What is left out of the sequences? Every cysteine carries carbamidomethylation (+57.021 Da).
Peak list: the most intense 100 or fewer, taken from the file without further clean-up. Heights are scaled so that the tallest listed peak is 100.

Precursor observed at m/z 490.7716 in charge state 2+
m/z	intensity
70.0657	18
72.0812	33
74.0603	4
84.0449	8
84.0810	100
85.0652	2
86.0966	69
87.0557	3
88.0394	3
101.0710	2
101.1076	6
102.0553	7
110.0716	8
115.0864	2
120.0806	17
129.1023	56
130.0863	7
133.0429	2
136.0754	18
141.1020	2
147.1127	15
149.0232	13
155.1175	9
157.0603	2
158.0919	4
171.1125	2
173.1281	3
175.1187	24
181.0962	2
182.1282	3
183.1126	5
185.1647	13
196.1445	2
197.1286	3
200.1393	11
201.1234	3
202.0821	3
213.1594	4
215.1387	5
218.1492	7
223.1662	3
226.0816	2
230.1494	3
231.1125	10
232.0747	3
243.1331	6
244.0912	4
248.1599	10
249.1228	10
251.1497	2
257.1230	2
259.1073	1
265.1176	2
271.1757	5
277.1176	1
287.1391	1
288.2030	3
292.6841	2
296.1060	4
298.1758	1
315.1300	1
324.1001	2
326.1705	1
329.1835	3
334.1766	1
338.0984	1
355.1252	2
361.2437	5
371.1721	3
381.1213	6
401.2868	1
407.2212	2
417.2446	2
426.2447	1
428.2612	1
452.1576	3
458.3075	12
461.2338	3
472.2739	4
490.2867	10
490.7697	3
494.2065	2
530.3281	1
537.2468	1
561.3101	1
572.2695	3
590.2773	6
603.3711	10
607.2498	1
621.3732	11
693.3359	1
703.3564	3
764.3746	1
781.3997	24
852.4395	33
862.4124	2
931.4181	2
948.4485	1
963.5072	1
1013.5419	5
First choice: KACYGILR 99%
Mods: only the fixed ones; Error: +1.4 ppm; Order not shown by the fragments: none
Marked peaks:
y1	175.1187
y2	288.2030
y3	401.2868
y4	458.3075
y5	621.3732
y6	781.3997
y7	852.4395
b2	200.1393
b6	693.3359
y1-NH3	158.0919
y2-NH3	271.1757
y6-NH3	764.3746
b2-H2O	182.1282
b2-NH3	183.1126
a1	101.1076
precursor++	490.7697
internal YGI	334.1766
internal CYG	381.1213
internal ACYG	452.1576
internal CYGI	494.2065
Imm-K-NH3	84.0810
Imm-L/I	86.0966
Imm-C(cam)	133.0429
Imm-Y	136.0754

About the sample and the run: The sample is from Schistosoma mansoni. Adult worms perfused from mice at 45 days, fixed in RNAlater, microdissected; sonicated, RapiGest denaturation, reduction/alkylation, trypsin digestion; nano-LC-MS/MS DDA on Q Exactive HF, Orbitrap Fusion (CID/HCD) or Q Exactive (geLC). Conditions of this sample: material: male head; time: adult, 45 days after mouse infection; sex: male. The enzyme used for digestion was trypsin.